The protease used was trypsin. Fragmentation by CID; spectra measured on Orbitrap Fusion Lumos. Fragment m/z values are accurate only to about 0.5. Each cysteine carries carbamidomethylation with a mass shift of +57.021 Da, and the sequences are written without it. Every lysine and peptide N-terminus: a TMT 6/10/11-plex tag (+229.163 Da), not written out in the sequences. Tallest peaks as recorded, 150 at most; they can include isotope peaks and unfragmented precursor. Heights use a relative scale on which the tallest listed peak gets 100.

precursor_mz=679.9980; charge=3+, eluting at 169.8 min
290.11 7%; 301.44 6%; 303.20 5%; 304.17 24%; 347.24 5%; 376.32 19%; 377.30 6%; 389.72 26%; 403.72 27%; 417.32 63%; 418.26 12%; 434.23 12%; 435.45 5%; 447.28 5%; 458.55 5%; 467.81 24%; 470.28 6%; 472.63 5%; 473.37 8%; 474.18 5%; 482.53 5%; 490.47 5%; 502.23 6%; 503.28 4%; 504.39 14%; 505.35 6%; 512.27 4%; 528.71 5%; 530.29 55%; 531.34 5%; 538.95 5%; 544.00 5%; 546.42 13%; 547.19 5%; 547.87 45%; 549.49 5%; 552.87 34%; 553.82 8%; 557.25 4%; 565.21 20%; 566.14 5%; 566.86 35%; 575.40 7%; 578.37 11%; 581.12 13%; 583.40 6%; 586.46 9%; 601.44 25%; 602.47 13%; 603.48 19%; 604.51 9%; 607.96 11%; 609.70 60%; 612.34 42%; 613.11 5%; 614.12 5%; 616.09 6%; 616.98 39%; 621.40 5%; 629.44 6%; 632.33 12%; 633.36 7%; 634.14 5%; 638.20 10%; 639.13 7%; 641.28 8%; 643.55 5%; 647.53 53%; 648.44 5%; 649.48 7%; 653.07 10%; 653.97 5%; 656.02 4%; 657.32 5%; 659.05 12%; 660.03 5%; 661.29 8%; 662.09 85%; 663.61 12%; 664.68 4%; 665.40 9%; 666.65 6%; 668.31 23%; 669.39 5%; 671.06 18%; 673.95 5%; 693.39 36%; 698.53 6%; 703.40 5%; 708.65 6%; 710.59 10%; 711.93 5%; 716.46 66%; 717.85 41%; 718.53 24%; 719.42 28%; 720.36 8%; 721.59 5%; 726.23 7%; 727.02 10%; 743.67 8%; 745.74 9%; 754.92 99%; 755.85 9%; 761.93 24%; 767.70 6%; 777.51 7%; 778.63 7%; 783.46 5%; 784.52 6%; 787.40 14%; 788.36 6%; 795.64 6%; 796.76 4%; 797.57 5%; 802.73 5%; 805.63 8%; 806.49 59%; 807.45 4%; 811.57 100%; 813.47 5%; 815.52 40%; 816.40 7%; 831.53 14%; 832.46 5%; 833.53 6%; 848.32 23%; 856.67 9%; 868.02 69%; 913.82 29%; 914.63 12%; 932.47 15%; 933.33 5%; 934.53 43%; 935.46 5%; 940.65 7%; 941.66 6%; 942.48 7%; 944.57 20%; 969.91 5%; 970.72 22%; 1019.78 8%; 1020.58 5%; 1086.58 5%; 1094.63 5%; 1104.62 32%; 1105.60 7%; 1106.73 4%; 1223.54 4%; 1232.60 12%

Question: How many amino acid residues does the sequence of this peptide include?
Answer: It has 15 residues.

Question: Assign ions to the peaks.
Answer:
y2 304.17
y3 417.32
y4 530.29
y5 601.44
y6 716.46
y7 815.52
y8 944.57
y9 1104.62
y9^2+ 552.87
y10 1232.60
y10^2+ 616.98
b3 578.37
b4 693.39
b5 806.49
b6 934.53
b7 1094.63
b7^2+ 547.87
b8 1223.54
b8^2+ 612.34
b9^2+ 662.09
b10^2+ 719.42
b11^2+ 754.92
b12^2+ 811.57
b13^2+ 868.02
b14^2+ 932.47
y5-H2O 583.40
b8-H2O^2+ 603.48
b9-H2O^2+ 653.07
b10-H2O^2+ 710.59
y3 13C 418.26
y4 13C 531.34
y5 13C 602.47
b5 13C 807.45
y7 13C 816.40
b6 13C 935.46
y9 13C 1105.60

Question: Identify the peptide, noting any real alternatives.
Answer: NSM[Oxidation]DIQCEVDALLER
Reliability: 99%
Other contenders: none found

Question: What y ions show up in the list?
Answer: y2, y3, y4, y5, y6, y7, y8, y9 and y10.

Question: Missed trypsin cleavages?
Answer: No site was missed.